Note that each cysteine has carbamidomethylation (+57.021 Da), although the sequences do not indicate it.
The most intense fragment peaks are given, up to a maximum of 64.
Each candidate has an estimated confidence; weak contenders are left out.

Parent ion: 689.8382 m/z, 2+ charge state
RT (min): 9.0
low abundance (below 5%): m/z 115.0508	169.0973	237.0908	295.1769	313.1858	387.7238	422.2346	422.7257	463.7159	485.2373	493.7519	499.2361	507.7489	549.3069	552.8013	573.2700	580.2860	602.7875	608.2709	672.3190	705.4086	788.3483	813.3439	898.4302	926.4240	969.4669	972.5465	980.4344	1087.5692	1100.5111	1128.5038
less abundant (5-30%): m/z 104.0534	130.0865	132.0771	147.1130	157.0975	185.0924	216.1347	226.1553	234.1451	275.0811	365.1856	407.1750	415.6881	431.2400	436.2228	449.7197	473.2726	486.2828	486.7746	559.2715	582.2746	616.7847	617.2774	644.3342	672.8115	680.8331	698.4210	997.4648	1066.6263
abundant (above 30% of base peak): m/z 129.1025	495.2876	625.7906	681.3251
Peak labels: 147.1130 y(1); 234.1451 y(2); 365.1856 y(3); 436.2228 y(4); 549.3069 y(5); 705.4086 y(6); 495.2876 y(8)^2+; 552.8013 y(9)^2+; 275.0811 b(2); 415.6881 b(6)^2+; 507.7489 b(8)^2+; 573.2700 b(9)^2+; 616.7847 b(10)^2+; 129.1025 y(1)-H2O; 130.0865 y(1)-NH3; 216.1347 y(2)-H2O; 972.5465 y(8)-NH3; 486.2828 y(8)-H2O^2+; 486.7746 y(8)-NH3^2+; 1087.5692 y(9)-NH3; 813.3439 b(6)-NH3; 407.1750 b(6)-NH3^2+; 926.4240 b(7)-NH3; 463.7159 b(7)-NH3^2+; 997.4648 b(8)-NH3; 499.2361 b(8)-NH3^2+; 1128.5038 b(9)-NH3; 608.2709 b(10)-NH3^2+; 680.8331 precursor-H2O^2+; 681.3251 precursor-NH3^2+; 104.0534 imm. M
Proposed peptides: {"NCDQRRIAMSK": "99%"}
Mods: only the fixed ones; Theoretical neutral mass: 1377.6605 Da; Error: +0.9 ppm; Backbone bonds with an ion: 8 of 10; Protein: Vacuole membrane protein 1 (Vmp1, Q99KU0); Residues: 7-17; Protein's organism: Mus musculus; Residues the ladder does not order: N1-C2, Q4-R5

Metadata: Sampled organism(s): Mus musculus. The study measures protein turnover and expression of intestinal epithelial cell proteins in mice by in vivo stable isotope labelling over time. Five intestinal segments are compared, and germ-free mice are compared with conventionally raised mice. Proteins were subjected to digestion with trypsin. MS2 fragmentation method: HCD.